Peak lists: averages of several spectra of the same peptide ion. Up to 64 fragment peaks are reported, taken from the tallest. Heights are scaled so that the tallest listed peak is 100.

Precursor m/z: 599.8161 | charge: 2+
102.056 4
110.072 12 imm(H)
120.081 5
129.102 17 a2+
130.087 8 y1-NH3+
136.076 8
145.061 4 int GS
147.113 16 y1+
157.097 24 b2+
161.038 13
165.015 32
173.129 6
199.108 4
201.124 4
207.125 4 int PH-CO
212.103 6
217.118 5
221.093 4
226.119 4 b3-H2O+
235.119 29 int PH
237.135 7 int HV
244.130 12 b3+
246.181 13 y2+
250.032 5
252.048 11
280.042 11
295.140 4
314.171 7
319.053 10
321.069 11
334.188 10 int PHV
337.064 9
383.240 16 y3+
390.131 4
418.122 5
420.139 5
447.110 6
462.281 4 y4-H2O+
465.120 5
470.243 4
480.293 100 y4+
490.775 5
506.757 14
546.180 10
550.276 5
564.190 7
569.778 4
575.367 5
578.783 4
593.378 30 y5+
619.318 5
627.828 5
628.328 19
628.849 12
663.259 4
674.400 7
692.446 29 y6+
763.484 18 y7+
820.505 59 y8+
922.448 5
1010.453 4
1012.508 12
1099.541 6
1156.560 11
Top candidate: VGSC[+31.9898]GAVLPHVK
Probability correct: 0.99
Other contenders: nothing close
PTMs: dioxidation on C4
Elemental formula: C51H87N15O16S
Matched intensity: 56%

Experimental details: The analysed material came from Escherichia coli. The technique used to fragment the peptides was HCD.